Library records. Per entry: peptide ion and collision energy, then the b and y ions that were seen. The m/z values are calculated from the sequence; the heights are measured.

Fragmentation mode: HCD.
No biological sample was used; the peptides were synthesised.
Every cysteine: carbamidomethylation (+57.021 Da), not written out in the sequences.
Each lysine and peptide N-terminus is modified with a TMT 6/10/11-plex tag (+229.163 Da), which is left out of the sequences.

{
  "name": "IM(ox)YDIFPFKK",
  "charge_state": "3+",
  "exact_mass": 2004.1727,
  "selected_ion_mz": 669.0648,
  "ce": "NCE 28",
  "mz": [343.25, 367.27, 376.28, 440.80, 489.33, 562.87, 619.41, 653.35, 676.92, 733.53, 758.45, 768.38, 815.46, 831.97, 880.60, 881.46, 977.65, 1028.53, 1124.72, 1237.81, 1352.83, 1515.90],
  "y": [33, 7, 17, 1, 100, 33, 90, 3, 11, 8, 17, 41, 9, 21, 7, 20, 54, 19, 11, 2, 2, 1],
  "label": ["b1", "y2++", "y1", "y3++", "y4++", "y5++", "y6++", "b3", "y7++", "y2", "y8++", "b4", "b9++", "y9++", "y3", "b5", "y4", "b6", "y5", "y6", "y7", "y8"]
}

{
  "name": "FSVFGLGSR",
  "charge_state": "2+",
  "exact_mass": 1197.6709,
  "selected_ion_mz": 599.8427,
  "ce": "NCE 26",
  "mz": [175.12, 319.17, 377.24, 464.27, 489.28, 563.34, 636.35, 710.41, 735.41, 767.43, 822.45, 880.51, 937.53, 1024.57],
  "y": [75, 23, 64, 27, 18, 46, 30, 35, 15, 53, 100, 87, 48, 50],
  "label": ["y1", "y3", "b1", "b2", "y5", "b3", "y6", "b4", "y7", "b5", "y8", "b6", "b7", "b8"]
}

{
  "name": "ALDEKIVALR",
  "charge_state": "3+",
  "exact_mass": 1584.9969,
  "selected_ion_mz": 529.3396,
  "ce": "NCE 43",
  "mz": [175.12, 288.20, 301.21, 359.24, 414.29, 458.31, 464.83, 508.31, 564.86, 571.39, 586.86, 614.39, 643.41, 649.91, 658.36, 706.45, 1015.62, 1128.70],
  "y": [100, 7, 29, 12, 15, 15, 13, 92, 72, 9, 9, 43, 12, 32, 13, 17, 2, 2],
  "label": ["y1", "y2", "b1", "y3", "b2", "y4", "y6++", "b5++", "b6++", "y5", "y8++", "b7++", "y9++", "b8++", "b4", "b9++", "b5", "b6"]
}